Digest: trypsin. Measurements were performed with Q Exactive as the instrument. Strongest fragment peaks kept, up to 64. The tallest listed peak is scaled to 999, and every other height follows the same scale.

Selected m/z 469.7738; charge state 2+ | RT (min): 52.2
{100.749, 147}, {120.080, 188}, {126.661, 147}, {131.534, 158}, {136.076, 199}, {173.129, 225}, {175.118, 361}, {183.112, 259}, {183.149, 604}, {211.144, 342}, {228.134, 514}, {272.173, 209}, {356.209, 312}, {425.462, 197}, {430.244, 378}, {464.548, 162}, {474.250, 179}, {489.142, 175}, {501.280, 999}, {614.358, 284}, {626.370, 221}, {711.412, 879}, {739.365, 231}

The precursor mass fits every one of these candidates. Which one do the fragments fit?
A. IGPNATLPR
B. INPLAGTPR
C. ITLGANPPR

Final answer: B, INPLAGTPR. Matching b and y ions: 2 for A, 8 for B and 2 for C.

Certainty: 99%
Assigned peaks:
- y1, 175.118
- y2, 272.173
- y4, 430.244
- y5, 501.280
- y6, 614.358
- y7, 711.412
- y7(2+), 356.209
- b2, 228.134
- int PL-28, 183.149
- int PL, 211.144